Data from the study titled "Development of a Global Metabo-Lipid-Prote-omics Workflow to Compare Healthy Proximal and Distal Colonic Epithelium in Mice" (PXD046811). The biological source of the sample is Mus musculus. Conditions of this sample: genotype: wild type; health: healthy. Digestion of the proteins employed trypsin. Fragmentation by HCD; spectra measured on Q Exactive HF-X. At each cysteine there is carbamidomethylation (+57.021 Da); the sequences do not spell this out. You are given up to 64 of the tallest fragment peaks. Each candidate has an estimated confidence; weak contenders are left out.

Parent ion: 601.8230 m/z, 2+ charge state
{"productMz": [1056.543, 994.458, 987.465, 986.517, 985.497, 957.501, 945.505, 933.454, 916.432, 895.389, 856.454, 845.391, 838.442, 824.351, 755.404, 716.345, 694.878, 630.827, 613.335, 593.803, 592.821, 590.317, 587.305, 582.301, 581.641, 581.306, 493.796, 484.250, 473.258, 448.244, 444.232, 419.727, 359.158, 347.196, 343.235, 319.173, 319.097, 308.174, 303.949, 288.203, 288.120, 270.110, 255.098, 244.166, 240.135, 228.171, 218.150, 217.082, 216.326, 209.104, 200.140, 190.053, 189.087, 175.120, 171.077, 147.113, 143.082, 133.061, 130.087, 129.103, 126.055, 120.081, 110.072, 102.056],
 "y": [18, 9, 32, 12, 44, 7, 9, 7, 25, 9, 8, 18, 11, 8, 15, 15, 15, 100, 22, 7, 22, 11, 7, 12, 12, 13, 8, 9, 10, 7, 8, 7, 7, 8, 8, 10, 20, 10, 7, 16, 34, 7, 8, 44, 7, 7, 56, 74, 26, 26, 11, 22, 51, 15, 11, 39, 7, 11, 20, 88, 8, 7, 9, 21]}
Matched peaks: 129.103 [y1-H2O], 218.150 [y2], 985.497 [b9], 147.113 [y1], 916.432 [y9-NH3], 592.821 [precursor-H2O^2+], 613.335 [b5], 102.056 [imm(E)], 130.087 [y1-NH3], 1056.543 [b10], 755.404 [b7], 590.317 [y6], 200.140 [y2-H2O], 838.442 [b8-H2O], 484.250 [b9-H2O^2+], 347.196 [y3], 856.454 [b8], 933.454 [y9], 957.501 [a9], 359.158 [int(DAAT)], 448.244 [y4], 419.727 [b8-H2O^2+]
Top candidate: IRDIDAATEAK - very strong
Molecular formula: C50H87N15O19; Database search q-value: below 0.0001; Organism: Mus musculus